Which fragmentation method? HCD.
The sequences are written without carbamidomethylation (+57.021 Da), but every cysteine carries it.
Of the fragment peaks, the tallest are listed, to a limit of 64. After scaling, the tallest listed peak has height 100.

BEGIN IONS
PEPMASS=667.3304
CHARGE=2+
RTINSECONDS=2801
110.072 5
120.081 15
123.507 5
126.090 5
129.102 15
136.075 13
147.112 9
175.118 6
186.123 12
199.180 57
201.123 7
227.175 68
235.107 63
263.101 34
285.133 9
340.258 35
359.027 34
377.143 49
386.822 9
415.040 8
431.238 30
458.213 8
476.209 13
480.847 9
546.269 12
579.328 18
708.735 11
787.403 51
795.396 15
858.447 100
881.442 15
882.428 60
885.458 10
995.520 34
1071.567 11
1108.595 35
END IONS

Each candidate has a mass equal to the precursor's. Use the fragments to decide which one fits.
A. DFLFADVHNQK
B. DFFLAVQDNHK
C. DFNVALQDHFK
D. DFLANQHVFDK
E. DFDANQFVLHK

Candidate C: DFNVALQDHFK.

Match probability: 99%
Fragment annotation:
ion	m/z
immonium H	110.072
immonium F	120.081
y1-H2O	129.102
y1	147.112
a2	235.107
b2	263.101
HF internal	285.133
b3	377.143
y3	431.238
b4	476.209
y4	546.269
y6	787.403
y7	858.447
y9	1071.567